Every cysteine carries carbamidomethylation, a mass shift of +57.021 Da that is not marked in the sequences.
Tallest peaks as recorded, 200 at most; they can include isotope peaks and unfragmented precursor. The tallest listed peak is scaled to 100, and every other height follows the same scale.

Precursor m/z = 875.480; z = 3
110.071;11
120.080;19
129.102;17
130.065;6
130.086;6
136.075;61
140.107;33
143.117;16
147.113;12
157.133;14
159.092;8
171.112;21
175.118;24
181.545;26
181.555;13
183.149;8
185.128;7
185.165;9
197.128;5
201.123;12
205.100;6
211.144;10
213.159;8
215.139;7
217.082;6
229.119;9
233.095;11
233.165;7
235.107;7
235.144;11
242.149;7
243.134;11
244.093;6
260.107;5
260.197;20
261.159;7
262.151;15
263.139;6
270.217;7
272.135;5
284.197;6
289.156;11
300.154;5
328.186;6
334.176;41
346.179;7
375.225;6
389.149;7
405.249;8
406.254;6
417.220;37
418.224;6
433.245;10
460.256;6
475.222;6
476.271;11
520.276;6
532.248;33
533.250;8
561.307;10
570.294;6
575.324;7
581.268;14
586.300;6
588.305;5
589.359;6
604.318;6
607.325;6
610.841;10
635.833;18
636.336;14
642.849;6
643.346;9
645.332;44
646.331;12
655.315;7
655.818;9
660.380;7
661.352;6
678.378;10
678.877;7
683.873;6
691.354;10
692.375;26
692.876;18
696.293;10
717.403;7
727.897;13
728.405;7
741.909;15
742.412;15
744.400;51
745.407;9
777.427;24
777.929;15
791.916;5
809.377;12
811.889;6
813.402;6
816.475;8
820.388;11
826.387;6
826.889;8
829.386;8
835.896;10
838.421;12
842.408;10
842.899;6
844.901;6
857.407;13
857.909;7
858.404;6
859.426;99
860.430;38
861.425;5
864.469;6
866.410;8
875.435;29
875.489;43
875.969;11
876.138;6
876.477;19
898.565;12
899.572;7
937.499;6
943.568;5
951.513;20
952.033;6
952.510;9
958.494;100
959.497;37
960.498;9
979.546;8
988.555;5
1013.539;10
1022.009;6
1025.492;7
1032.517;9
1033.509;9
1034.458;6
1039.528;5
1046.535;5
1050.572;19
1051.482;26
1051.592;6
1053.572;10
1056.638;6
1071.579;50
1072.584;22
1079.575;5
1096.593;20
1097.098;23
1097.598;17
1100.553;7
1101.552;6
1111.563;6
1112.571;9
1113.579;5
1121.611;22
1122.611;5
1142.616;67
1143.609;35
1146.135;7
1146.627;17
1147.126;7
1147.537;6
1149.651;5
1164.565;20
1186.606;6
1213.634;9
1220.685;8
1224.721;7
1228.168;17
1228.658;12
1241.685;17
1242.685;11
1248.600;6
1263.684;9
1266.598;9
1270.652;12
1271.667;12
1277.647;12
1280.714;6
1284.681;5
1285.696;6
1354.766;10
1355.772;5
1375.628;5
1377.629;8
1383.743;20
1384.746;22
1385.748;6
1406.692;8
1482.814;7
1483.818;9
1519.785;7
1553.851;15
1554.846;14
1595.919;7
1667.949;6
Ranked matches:
1. VAYVSFGPHAGK(prop)LVAIVDVIDQNR, highly likely
Molecular formula: C120H190N32O34
Theoretical neutral mass: 2623.4122 Da
Backbone bonds with an ion: 16 of 23
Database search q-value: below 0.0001
Protein match: Large ribosomal subunit protein eL14 (RPL14, P50914)
Neutral mass: 2623.418 Da
Order not shown by the fragments: V1-A2, G7-A10, G11-K12, I16-V17, Q22-N23
Identified fragments: 175.118 y1 | 417.220 y3 | 532.248 y4 | 645.332 y5 | 744.400 y6 | 859.426 y7 | 1071.579 y9 | 1142.616 y10 | 1241.685 y11 | 1354.766 y12 | 1595.919 y14 | 979.546 y18(2+) | 1096.593 y20(2+) | 1146.135 y21(2+) | 171.112 b2 | 334.176 b3 | 433.245 b4 | 520.276 b5 | 1270.652 b12 | 635.833 b12(2+) | 1383.743 b13 | 692.375 b13(2+) | 1482.814 b14 | 741.909 b14(2+) | 1553.851 b15 | 777.427 b15(2+) | 272.135 y2-NH3 | 842.408 y7-NH3 | 1053.572 y9-H2O | 143.117 a2 | 405.249 a4 | 157.133 int AI-CO | 185.128 int AI | 185.165 int LV-CO | 201.123 int ID-CO | 213.159 int LV | 229.119 int ID | 235.107 int AY | 235.144 int YV-CO | 242.149 int GK(prop) | 244.093 int DQ | 263.139 int YV | 284.197 int LVA | 328.186 int IVD | 660.380 int PHAGK(prop)L | 110.071 H immonium | 120.080 F immonium | 136.075 Y immonium | 418.224 y3 13C | 533.250 y4 13C | 636.336 b12(2+) 13C | 646.331 y5 13C | 692.876 b13(2+) 13C | 742.412 b14(2+) 13C | 745.407 y6 13C | 777.929 b15(2+) 13C | 860.430 y7 13C | 1072.584 y9 13C | 1097.098 y20(2+) 13C | 1097.598 y20(2+) 13C2 | 1146.627 y21(2+) 13C | 1147.126 y21(2+) 13C2 | 1242.685 y11 13C | 1271.667 b12 13C | 1355.772 y12 13C | 1384.746 b13 13C | 1385.748 b13 13C2 | 1483.818 b14 13C | 1554.846 b15 13C

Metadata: Species listed for the study: Escherichia coli and Homo sapiens. Enzyme: trypsin. Instrument used: Orbitrap Eclipse. Fragmentation used: HCD.